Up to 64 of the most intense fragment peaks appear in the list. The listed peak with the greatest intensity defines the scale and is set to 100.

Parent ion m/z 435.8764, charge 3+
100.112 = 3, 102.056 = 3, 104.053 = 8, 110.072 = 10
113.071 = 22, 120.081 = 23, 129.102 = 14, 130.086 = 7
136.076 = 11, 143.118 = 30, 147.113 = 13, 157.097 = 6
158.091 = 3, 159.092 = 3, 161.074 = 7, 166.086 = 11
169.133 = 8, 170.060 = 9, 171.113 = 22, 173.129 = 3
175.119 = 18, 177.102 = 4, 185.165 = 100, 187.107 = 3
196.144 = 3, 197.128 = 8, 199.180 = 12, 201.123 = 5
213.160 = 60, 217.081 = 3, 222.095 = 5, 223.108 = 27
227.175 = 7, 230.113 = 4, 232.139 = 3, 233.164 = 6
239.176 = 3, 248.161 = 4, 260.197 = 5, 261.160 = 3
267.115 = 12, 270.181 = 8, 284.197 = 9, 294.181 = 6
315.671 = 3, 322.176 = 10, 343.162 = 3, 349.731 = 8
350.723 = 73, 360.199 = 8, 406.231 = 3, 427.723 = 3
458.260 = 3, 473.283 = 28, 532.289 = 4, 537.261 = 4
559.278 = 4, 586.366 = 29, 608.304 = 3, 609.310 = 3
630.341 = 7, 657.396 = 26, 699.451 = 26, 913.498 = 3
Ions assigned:
m/z 102.056: immonium E
m/z 104.053: immonium M
m/z 110.072: immonium H
m/z 120.081: immonium F
m/z 129.102: y1-H2O
m/z 130.086: y1-NH3
m/z 147.113: y1
m/z 161.074: a2
m/z 260.197: y2
m/z 559.278: y9^2
Candidate: GMSEFHEVELK - fairly confident, 90%
Modifications: none | Chemical formula: C57H88N14O19S | Calculated mass: 1304.6071 Da | Protein: Acyl-acyl carrier protein thioesterase ATL3, chloroplastic (ALT3, Q8W583) | Residues: 49-59 | Organism: Arabidopsis thaliana | Precursor neutral mass: 1304.607 Da | Stretches of unproven order: G1-M2, S3-E9

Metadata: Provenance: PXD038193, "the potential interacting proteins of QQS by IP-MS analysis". Species: Arabidopsis thaliana. The study looks for proteins that interact with QQS in Arabidopsis anthers at flower stages 12-15. Anthers from plants overexpressing tagged QQS (35S:QQS-Flag or 35S:QQS-GFP) and from wild type were immunoprecipitated with anti-FLAG or anti-GFP and analysed by MS. Wild type serves as the background control for each tag. Conditions of this sample: material: anthers; time: flower stage 12-15; genotype: QQS overexpression (35S:QQS-Flag); extract: anti-FLAG immunoprecipitation. Digestion enzyme: trypsin. The instrument was LTQ, and the fragmentation method was HCD.